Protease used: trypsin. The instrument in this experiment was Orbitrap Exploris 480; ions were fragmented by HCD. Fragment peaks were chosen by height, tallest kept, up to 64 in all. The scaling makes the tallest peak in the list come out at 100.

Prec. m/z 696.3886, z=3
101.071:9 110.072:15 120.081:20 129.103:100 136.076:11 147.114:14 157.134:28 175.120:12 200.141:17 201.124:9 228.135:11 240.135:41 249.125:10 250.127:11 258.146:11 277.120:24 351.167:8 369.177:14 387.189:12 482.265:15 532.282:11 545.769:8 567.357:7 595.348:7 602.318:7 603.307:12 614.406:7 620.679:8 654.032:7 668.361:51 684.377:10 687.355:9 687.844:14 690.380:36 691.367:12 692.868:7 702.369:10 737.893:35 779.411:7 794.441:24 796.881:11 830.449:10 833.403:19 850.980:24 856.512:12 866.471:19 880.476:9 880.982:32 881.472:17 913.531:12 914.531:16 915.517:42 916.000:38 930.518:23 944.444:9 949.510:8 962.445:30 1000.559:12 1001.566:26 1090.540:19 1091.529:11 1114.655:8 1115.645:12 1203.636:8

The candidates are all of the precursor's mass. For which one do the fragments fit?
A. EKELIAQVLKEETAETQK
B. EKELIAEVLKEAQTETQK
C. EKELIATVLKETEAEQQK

The answer is EKELIATVLKETEAEQQK, option C.

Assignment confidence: 90%
Identified fragments: y1-H2O 129.10; b2-H2O 240.14; p-H2O^3+ 690.38; y13^2+ 737.89; y8 962.45; y14^2+ 794.44; y15^2+ 850.98; y9 1090.54; y7 833.40; b4-H2O 482.27; y1 147.11; b3-H2O 369.18; b3 387.19; y5 603.31; b2 258.15; y4 532.28; y12^2+ 702.37; y8-H2O 944.44; immonium Q 101.07; y9^2+ 545.77; y10 1203.64; b5-H2O 595.35; y10^2+ 602.32